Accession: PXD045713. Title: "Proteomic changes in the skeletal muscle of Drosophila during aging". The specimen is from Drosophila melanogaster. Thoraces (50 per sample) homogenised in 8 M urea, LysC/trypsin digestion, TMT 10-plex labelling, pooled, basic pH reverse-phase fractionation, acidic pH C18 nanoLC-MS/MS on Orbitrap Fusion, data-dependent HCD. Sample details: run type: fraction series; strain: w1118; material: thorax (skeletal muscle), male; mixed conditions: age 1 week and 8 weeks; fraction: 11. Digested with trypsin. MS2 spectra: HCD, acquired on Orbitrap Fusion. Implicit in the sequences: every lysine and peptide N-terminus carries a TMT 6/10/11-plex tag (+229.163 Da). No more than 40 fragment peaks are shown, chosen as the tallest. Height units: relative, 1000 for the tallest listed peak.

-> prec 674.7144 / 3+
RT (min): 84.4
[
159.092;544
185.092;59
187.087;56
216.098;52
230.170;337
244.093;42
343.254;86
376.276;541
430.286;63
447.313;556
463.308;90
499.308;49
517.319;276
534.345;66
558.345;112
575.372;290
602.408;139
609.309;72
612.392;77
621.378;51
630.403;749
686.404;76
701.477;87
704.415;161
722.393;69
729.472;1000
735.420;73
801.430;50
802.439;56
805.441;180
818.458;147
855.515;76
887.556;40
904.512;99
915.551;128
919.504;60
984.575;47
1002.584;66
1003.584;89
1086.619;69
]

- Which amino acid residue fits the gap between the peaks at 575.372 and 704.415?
  The match is glutamate (E): gap 129.043, residue mass 129.043.

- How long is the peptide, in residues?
  It has 14 residues.

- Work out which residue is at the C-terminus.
  Lysine, written K.

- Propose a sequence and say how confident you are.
  LSSLVWSTTNEQAK, 0.99

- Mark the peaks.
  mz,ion
159.092,immonium W
216.098,int. TN
230.170,tag ion
244.093,int. NE
343.254,b1
376.276,y1
430.286,b2
447.313,y2
499.308,b3-H2O
517.319,b3
558.345,y3-NH3
575.372,y3
602.408,a4
612.392,b4-H2O
630.403,b4
686.404,y4-H2O
701.477,a5
704.415,y4
729.472,b5
801.430,y5-NH3
818.458,y5
887.556,a6
915.551,b6
919.504,y6
984.575,b7-H2O
1002.584,b7

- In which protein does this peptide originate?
  Ubiquinone biosynthesis monooxygenase COQ6, mitochondrial (Coq6, Q9VMQ5), residues 276 to 289.

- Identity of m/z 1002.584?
  What appears at m/z 1002.584 is b7, namely the first 7 residues (LSSLVWS), charge 1+.